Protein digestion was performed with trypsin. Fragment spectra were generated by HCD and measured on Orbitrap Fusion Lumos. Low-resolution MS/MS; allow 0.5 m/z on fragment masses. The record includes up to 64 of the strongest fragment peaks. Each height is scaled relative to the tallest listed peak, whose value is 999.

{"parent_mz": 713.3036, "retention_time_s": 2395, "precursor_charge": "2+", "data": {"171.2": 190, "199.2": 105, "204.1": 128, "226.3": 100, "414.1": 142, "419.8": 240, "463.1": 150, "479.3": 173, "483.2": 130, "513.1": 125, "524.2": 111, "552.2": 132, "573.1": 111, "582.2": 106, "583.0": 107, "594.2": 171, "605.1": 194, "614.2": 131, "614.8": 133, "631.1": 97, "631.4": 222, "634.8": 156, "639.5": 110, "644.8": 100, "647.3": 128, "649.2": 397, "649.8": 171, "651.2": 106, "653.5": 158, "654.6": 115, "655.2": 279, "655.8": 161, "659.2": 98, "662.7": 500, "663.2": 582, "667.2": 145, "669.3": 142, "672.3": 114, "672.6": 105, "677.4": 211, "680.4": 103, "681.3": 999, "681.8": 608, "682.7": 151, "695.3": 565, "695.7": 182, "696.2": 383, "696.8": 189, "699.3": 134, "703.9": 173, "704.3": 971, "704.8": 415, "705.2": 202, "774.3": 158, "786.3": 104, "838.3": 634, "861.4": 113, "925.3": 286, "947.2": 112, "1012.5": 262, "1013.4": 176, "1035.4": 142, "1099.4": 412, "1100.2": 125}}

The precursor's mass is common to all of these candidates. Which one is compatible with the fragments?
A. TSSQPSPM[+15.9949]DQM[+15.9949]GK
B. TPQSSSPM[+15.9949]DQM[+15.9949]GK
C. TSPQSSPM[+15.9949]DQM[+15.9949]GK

B
Matches (b and y ions) = 9 for A, 14 for B and 11 for C.

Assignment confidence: 0.99
Matched peaks: 204.1 y2 | 479.3 y4 | 594.2 y5 | 838.3 y7 | 419.8 y7++ | 925.3 y8 | 463.1 y8++ | 1012.5 y9 | 1099.4 y10 | 614.2 y11++ | 663.2 y12++ | 199.2 b2 | 414.1 b4 | 483.2 b5-H2O | 667.2 b7-H2O | 171.2 a2 | 704.3 precursor-H2O++ | 1013.4 y9 isotope | 1100.2 y10 isotope